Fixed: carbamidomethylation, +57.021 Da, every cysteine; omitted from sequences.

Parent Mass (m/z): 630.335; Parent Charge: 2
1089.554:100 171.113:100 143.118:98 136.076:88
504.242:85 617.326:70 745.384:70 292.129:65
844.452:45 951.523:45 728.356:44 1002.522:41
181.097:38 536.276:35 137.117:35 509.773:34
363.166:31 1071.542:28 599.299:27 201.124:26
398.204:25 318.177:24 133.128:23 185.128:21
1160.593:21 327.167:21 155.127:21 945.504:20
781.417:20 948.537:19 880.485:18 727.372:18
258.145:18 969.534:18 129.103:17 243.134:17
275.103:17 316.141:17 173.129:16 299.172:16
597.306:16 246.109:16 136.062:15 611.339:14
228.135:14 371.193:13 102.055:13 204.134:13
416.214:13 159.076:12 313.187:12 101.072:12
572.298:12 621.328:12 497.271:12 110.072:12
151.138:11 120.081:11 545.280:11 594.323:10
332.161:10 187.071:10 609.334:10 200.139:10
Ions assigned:
y2	204.13
y3	318.18
y5	504.24
y6	617.33
y7	745.38
y8	844.45
y9	945.50
y10	1002.52
y11	1089.55
y11²⁺	545.28
y12	1160.59
b2	171.11
b3	258.15
b5	416.21
y1-H2O	129.10
y7-H2O	727.37
y7-NH3	728.36
y11-H2O	1071.54
y11-H2O²⁺	536.28
b5-H2O	398.20
b6-H2O	497.27
a2	143.12
p-H2O²⁺	621.33
AS internal	159.08
TV-CO internal	173.13
GE internal	187.07
VQ-CO internal	200.14
TV internal	201.12
VQ internal	228.14
SGT internal	246.11
QLG internal	299.17
imm. Q	101.07
imm. E	102.06
ID: VASGTVQLGENGK, probability 0.99
Intensity explained: 60%; Backbone bonds with an ion: 10 of 12; Species: Homo sapiens; Observed mass: 1258.655 Da; Residues the ladder does not order: G9-E10, G12-K13

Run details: The sample material stems from Homo sapiens. Recorded for this sample: strain: SH-SY5Y; material: cells; genotype: tetracycline-inducible TrkA expression, induced; treatment: NGF with and without cycloheximide, unstimulated control (SILAC mix); method: Q Exactive, triple SILAC labelling; silac time points: 0 min, 120 min, 120 min with cycloheximide. Fragmented using HCD.